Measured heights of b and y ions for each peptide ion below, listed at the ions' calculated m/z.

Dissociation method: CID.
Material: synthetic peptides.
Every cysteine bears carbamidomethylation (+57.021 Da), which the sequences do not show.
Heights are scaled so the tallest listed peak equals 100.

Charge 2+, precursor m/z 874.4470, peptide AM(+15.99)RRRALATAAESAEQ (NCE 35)
347.156 [1] "y3", 375.181 [1] "b3", 434.188 [1] "y4", 522.298 [1] "b9++", 531.282 [1] "b4", 557.817 [1] "b10++"
593.335 [2] "b11++", 657.857 [15] "b12++", 687.360 [3] "y13++", 687.383 [3] "b5", 701.373 [1] "b13++", 705.305 [14] "y7"
736.891 [21] "b14++", 758.420 [1] "b6", 765.411 [5] "y14++", 801.412 [100] "b15++", 806.353 [1] "y8", 942.541 [1] "b8"
990.474 [1] "y10", 1043.589 [1] "b9", 1061.511 [1] "y11", 1114.626 [1] "b10", 1217.612 [3] "y12", 1314.706 [1] "b12"
1373.713 [1] "y13", 1401.738 [1] "b13"

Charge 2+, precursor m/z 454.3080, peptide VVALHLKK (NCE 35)
147.113 [25] "y1", 199.144 [24] "b2", 263.179 [32] "y4++", 270.181 [14] "b3", 275.208 [24] "y2", 317.208 [1] "b6++"
319.721 [3] "y5++", 355.240 [42] "y6++", 383.265 [5] "b4", 388.292 [9] "y3", 404.774 [43] "y7++", 520.324 [21] "b5"
525.351 [14] "y4", 633.408 [25] "b6", 638.435 [23] "y5", 709.472 [100] "y6", 761.503 [44] "b7", 808.540 [6] "y7"

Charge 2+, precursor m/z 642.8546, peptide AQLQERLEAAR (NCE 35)
200.103 [16] "b2", 246.156 [5] "y2", 280.164 [1] "y5++", 313.187 [7] "b3", 317.193 [61] "y3", 358.214 [35] "y6++"
363.698 [1] "b6++", 420.240 [1] "b7++", 422.735 [2] "y7++", 441.246 [2] "b4", 446.236 [14] "y4", 484.762 [2] "b8++"
486.765 [4] "y8++", 520.280 [4] "b9++", 543.307 [17] "y9++", 555.799 [2] "b10++", 559.320 [38] "y5", 570.288 [8] "b5"
607.336 [8] "y10++", 715.421 [15] "y6", 726.389 [18] "b6", 839.473 [10] "b7", 844.464 [2] "y7", 968.516 [100] "b8"
972.522 [2] "y8", 1039.553 [19] "b9", 1085.606 [1] "y9", 1110.590 [63] "b10"

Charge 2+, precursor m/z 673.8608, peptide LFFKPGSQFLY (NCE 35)
261.160 [29] "b2", 295.165 [15] "y2", 389.218 [2] "b7++", 408.228 [26] "b3", 442.234 [4] "y3", 453.248 [3] "b8++"
470.250 [1] "y8++", 526.782 [42] "b9++", 536.323 [32] "b4", 543.785 [31] "y9++", 570.292 [4] "y4", 583.324 [100] "b10++"
617.319 [10] "y10++", 633.376 [2] "b5", 657.324 [4] "y5", 690.397 [2] "b6", 714.346 [1] "y6", 777.429 [8] "b7"
811.398 [72] "y7", 905.488 [24] "b8", 939.493 [26] "y8", 1052.556 [41] "b9", 1086.562 [47] "y9", 1165.641 [16] "b10"
1233.630 [1] "y10"

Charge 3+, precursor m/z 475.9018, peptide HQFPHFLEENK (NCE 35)
147.113 [3] "y1", 195.603 [1] "y3++", 207.100 [2] "b3++", 255.627 [1] "b4++", 261.156 [46] "y2", 266.125 [14] "b2"
316.666 [1] "y5++", 324.156 [100] "b5++", 390.198 [17] "y3", 390.200 [17] "y6++", 397.690 [64] "b6++", 413.193 [12] "b3"
454.232 [28] "b7++", 458.730 [31] "y7++", 507.256 [9] "y8++", 510.246 [11] "b4", 519.241 [76] "y4", 580.790 [10] "y9++"
583.275 [78] "b9++", 632.325 [60] "y5", 640.296 [39] "b10++", 644.820 [19] "y10++", 647.305 [35] "b5", 779.393 [56] "y6"
794.373 [7] "b6", 907.457 [4] "b7", 916.452 [2] "y7", 1013.505 [5] "y8", 1036.500 [1] "b8", 1160.573 [1] "y9"
1165.542 [1] "b9"

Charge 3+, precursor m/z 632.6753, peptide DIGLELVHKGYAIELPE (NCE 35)
229.118 [2] "b2", 245.113 [33] "y2", 286.140 [1] "b3", 358.197 [3] "y3", 399.224 [1] "b4", 439.243 [1] "b8++"
487.240 [1] "y4", 503.290 [1] "b9++", 510.274 [1] "y9++", 528.266 [1] "b5", 578.803 [1] "y10++", 600.324 [1] "y5"
628.338 [1] "y11++", 641.350 [1] "b6", 671.361 [1] "y6", 684.880 [1] "y12++", 705.393 [4] "b13++", 740.419 [3] "b7"
749.401 [2] "y13++", 769.914 [16] "b14++", 805.943 [2] "y14++", 826.456 [100] "b15++", 834.424 [27] "y7", 834.454 [27] "y15++"
874.983 [4] "b16++", 877.478 [1] "b8", 891.446 [1] "y8", 1005.573 [1] "b9", 1019.541 [12] "y9", 1062.594 [1] "b10"
1156.600 [1] "y10", 1225.658 [1] "b11", 1255.668 [1] "y11", 1296.695 [1] "b12", 1538.821 [1] "b14"